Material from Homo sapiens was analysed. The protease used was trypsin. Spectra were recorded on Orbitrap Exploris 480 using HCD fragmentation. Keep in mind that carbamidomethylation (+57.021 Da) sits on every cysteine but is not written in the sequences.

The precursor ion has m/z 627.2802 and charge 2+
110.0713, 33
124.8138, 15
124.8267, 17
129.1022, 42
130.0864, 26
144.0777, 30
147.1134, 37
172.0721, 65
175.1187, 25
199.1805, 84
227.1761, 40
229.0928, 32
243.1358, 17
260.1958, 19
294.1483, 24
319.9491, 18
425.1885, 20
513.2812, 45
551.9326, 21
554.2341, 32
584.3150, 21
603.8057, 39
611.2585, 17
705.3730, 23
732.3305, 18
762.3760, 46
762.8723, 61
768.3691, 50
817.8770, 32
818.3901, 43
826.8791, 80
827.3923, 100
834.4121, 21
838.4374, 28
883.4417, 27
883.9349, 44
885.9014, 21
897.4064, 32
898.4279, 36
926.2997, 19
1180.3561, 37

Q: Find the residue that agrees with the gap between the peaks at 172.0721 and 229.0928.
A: The separation is 57.0207, consistent with glycine (G) at residue mass 57.0215.

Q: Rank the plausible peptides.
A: NGGQETIEMM[+15.9949]K (prob. 0.90) or NGGQETIEM[+15.9949]MK (prob. 0.10)

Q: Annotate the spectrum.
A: 129.1022 -> y1-H2O, 130.0864 -> y1-NH3, 144.0777 -> a2, 147.1134 -> y1, 172.0721 -> b2, 229.0928 -> b3, 294.1483 -> y2, 425.1885 -> y3, 554.2341 -> y4, 768.3691 -> y6, 897.4064 -> y7